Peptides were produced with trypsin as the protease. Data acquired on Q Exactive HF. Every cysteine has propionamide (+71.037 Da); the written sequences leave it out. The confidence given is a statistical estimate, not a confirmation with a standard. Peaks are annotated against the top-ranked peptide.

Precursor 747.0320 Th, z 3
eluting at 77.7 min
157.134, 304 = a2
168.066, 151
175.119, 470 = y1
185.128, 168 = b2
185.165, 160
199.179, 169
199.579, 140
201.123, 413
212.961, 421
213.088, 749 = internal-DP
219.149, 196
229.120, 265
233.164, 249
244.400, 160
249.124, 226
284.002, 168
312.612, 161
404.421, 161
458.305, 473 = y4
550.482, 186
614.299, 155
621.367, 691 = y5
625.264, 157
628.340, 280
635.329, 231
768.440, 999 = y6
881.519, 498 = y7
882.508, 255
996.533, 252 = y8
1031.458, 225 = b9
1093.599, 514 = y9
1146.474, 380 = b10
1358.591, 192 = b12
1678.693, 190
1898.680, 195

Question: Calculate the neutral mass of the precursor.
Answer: From (m/z − 1.00728) × 3 we get 2238.074 Da.

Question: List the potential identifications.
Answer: ALGQM(ox)HDYVDPDIFYAVIR [good] / ALGQMH(ox)DYVDPDIFYAVIR [speculative]